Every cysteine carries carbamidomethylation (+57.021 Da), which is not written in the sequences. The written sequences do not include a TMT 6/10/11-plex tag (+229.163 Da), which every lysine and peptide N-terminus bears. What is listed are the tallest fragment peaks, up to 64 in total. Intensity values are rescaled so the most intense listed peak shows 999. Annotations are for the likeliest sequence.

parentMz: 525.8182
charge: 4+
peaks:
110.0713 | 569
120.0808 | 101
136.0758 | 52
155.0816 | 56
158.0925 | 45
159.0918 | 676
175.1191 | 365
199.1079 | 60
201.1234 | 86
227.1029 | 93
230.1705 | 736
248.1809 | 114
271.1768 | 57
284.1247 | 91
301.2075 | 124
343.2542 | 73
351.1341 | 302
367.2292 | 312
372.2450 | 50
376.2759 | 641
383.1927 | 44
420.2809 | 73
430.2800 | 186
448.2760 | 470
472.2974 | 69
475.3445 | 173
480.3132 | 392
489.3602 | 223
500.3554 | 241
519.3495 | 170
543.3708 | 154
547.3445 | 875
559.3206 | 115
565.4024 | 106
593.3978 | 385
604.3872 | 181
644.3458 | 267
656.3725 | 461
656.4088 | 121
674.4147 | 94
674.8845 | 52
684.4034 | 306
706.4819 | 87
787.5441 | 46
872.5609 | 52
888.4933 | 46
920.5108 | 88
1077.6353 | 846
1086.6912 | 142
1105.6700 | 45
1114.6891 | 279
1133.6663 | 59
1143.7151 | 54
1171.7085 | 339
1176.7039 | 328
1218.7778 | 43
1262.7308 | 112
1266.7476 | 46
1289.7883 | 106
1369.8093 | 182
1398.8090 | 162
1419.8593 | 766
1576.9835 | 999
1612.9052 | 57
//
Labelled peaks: {"tag ion": 230.1705, "b1+": 343.2542, "y1+": 376.2759, "b2+": 472.2974, "y2+": 489.3602, "y3+": 604.3872, "b4+": 644.3458, "a6+": 1086.6912, "b6+": 1114.6891, "a7+": 1143.7151, "b7+": 1171.7085}
First choice: LEGDLKGPEVDIK (confidence 90%)
Molecular formula: C86[13C]12H165N18[15N]3O28; Precursor error: -0.5 ppm; Share of listed intensity explained: 21%; Cleavages seen: 8 of 12; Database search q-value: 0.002; Source protein: Neuroblast differentiation-associated protein AHNAK (AHNAK, Q09666); Residues: 3568-3580; Protein's organism: Homo sapiens

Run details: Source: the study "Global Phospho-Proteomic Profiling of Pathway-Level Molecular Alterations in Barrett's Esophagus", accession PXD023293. The biological material was derived from Homo sapiens. The sample: material: esophageal biopsy; multiplexed: Barrett's esophagus, paired adjacent normal and non-Barrett's control biopsies. Digestion protease: trypsin. MS/MS acquired on Q Exactive HF-X. Charge deconvolution was applied to those fragments whose charge was readable.